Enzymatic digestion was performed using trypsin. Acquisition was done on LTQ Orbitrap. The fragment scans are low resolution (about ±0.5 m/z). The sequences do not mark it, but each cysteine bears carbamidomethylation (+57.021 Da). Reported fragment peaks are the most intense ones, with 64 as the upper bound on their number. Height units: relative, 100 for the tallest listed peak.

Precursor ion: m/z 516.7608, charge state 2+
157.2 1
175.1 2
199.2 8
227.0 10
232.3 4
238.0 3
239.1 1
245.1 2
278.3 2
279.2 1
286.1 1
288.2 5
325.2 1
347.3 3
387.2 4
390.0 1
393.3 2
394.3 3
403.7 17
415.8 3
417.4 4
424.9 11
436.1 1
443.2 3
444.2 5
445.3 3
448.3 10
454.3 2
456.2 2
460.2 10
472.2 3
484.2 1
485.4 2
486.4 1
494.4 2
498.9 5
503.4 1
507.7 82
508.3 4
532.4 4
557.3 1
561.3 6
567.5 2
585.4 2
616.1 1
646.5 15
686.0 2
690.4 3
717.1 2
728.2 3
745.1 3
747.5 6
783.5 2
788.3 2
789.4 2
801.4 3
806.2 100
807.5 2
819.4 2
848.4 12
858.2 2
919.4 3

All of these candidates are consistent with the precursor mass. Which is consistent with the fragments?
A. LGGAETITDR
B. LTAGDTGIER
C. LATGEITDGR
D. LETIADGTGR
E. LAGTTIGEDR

The answer is C. Count the b and y ions that match: 5 for A, 10 for B, 17 for C, 8 for D and 9 for E.

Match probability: 0.90
Runners-up: IICNDELR (0.05)
Assigned peaks, assuming the first: 175.1 (y1); 232.3 (y2); 347.3 (y3); 448.3 (y4); 561.3 (y5); 690.4 (y6); 747.5 (y7); 848.4 (y8); 424.9 (y8++); 460.2 (y9++); 472.2 (b5); 585.4 (b6); 801.4 (b8); 454.3 (b5-H2O); 783.5 (b8-H2O); 507.7 (p-H2O++)